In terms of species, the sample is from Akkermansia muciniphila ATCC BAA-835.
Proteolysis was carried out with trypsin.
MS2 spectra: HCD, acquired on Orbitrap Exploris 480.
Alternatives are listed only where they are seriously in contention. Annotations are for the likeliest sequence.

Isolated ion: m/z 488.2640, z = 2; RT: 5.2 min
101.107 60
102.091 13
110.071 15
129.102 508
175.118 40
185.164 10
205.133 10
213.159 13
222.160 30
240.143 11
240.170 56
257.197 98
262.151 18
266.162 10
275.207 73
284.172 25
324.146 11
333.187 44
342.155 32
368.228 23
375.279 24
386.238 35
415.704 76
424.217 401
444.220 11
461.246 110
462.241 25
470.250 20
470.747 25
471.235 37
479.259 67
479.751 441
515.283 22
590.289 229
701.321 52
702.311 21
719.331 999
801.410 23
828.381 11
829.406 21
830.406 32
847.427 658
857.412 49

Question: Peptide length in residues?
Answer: 8 amino acid residues.

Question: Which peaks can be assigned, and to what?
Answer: y1 (175.118); y2 (262.151); y3 (333.187); y4 (461.246); y5 (590.289); y6 (719.331); y7 (847.427); y7(2+) (424.217); b2 (257.197); b3 (386.238); b4 (515.283); b7 (801.410); y4-NH3 (444.220); y6-H2O (701.321); y6-NH3 (702.311); y7-NH3 (830.406); y7-NH3(2+) (415.704); b2-NH3 (240.170); b3-H2O (368.228); a1 (101.107); precursor-H2O(2+) (479.259); precursor-NH3(2+) (479.751)

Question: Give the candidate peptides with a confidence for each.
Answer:
1. KKEEQASR (99%)

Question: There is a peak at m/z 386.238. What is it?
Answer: The ion b3 gives the peak at m/z 386.238; it corresponds to the first 3 residues (KKE), charge 1+.

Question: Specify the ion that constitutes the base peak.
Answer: You are looking at y6 at m/z 719.331, which corresponds to the last 6 residues (EEQASR), charge 1+.

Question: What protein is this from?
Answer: Chromosome partition protein Smc (Amuc_0706, B2UQ08), residues 284 to 291.